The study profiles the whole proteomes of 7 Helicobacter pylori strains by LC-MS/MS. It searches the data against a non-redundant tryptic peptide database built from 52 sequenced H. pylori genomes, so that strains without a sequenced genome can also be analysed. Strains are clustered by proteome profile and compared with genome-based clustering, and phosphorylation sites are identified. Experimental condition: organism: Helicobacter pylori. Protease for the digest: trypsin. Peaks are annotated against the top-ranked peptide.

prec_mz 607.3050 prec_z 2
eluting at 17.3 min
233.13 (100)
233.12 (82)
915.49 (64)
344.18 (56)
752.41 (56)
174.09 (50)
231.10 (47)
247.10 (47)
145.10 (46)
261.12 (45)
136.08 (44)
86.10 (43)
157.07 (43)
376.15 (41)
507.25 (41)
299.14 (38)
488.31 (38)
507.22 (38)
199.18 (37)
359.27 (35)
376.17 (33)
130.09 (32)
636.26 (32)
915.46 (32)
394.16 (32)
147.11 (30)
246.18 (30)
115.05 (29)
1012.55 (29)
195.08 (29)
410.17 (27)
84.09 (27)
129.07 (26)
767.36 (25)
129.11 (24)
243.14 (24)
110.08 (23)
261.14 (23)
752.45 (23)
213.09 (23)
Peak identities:
y1 147.11
y2 246.18
y3 359.27
y4 488.31
y6 752.41
y7 915.49
y8 1012.55
b3 299.14
y1-NH3 130.09
a2 174.09
int(TEL) 344.18
int(YTE-H2O) 376.15
int(YTE) 394.16
int(YTEL) 507.25
int(PYYTEL) 767.36
Imm-Y 136.08
Likeliest peptide: NSPYYTELVK
Posterior probability: 99%
Formula: C56H84N12O18
Monoisotopic mass: 1212.6027 Da
Precursor mass error: -5.9 ppm
Matched intensity: 41%
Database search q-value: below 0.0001
Neutral mass: 1212.595 Da